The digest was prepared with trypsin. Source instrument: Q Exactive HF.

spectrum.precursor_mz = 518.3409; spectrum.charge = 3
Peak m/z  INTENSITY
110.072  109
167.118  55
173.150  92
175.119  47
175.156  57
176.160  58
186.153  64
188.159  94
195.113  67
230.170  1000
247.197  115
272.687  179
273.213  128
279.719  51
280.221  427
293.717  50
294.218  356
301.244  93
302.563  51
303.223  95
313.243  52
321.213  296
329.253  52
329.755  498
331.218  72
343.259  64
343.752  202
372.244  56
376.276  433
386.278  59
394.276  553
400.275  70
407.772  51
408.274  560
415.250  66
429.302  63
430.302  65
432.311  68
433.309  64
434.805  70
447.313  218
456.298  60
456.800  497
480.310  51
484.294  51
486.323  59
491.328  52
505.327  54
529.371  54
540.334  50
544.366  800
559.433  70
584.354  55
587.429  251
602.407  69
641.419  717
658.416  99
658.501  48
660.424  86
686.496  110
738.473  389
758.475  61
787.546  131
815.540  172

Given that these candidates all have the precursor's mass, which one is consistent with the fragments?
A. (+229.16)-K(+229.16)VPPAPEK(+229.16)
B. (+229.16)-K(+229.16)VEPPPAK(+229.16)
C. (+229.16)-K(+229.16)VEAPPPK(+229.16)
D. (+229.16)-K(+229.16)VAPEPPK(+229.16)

B; (+229.16)-K(+229.16)VEPPPAK(+229.16).

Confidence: very strong, 99%
Assigned peaks: internal PP-CO = 167.118 | internal PP = 195.113 | whole tag = 230.170 | y3++ = 272.687 | b1++ = 294.218 | y4++ = 321.213 | b2++ = 343.752 | y1+ = 376.276 | b3++ = 408.274 | y2-H2O+ = 429.302 | y2+ = 447.313 | b4++ = 456.800 | b5++ = 505.327 | y3+ = 544.366 | a1+ = 559.433 | b1+ = 587.429 | y4+ = 641.419 | a2+ = 658.501 | b2+ = 686.496 | y5+ = 738.473 | a3+ = 787.546 | b3+ = 815.540